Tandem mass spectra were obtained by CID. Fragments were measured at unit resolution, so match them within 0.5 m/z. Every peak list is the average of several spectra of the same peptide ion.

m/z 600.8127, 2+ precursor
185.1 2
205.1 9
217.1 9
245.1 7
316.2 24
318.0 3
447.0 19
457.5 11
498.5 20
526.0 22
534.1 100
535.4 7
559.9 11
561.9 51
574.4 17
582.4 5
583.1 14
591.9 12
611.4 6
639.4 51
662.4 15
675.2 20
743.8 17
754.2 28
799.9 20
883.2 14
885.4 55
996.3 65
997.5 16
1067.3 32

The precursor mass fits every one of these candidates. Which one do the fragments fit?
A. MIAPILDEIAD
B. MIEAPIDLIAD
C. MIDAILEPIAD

MIAPILDEIAD, option A. The counts of b and y ions that match are 14 for A, 6 for B and 6 for C.

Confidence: 0.99
Peak labels: y(2) (205.1); y(3) (318.0); y(4) (447.0); y(5) (561.9); y(6) (675.2); y(8) (885.4); b(2) (245.1); b(3) (316.2); b(5) (526.0); b(6) (639.4); b(7) (754.2); b(8) (883.2); b(9) (996.3); b(10) (1067.3); a(2) (217.1); a(6) (611.4); precursor-18^2 (591.9)